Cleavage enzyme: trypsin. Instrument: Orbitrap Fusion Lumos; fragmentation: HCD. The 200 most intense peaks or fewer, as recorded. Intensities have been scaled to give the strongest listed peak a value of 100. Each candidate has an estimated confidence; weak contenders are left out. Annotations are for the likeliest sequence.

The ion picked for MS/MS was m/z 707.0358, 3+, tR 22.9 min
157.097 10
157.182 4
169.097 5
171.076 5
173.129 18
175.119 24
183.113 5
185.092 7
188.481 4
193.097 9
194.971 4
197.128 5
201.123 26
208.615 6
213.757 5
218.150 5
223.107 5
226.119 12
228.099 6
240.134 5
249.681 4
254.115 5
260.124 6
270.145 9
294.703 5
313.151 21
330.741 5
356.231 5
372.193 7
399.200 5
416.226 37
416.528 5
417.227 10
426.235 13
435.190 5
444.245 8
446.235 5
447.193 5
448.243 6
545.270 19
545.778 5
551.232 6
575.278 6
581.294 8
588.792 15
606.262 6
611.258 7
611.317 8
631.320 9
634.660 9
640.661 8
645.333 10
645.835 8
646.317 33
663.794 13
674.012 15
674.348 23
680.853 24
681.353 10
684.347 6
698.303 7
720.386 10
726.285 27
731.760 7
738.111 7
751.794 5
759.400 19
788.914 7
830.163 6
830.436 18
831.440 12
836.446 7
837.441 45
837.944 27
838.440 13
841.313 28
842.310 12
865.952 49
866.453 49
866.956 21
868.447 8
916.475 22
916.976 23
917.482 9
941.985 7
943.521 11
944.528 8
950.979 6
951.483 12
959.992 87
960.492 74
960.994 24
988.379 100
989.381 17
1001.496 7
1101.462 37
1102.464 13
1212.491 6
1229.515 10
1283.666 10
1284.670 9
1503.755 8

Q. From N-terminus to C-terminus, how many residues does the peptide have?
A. Its length is 20 residues.

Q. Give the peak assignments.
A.
175.119: y1 +R
416.226: y4 +PSG
208.615: y4^2
545.270: y5 +E
646.317: y6 +T
759.400: y7 +L
830.436: y8 +A
943.521: y9 +L
1283.666: y12 +PQD
720.386: y13^2 +R
788.914: y14^2 +H
837.441: y15^2 +P
865.952: y16^2 +G
916.475: y17^2 +T
611.317: y17^3
959.992: y18^2 +S
674.012: y19^3 +T
201.123: b2 +VT
836.446: b8
588.792: b11^2 +PQD
645.333: b12^2 +L
680.853: b13^2 +A
399.200: y4-17
950.979: y18-18^2
951.483: y18-17^2
183.113: b2-18
270.145: b3-18
173.129: a2
157.097: PS-28 internal
185.092: PS internal
226.119: PQ internal
448.243: GPHR internal
417.227: y4 13C
645.835: b12^2 13C
674.348: y19^3 13C
681.353: b13^2 13C
831.440: y8 13C
837.944: y15^2 13C
838.440: y15^2 13C2
866.453: y16^2 13C
866.956: y16^2 13C2
916.976: y17^2 13C
917.482: y17^2 13C2
944.528: y9 13C
960.492: y18^2 13C
960.994: y18^2 13C2
1284.670: y12 13C

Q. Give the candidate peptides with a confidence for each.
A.
1. VTSTGPHRPQDLALTEPSGR (0.99)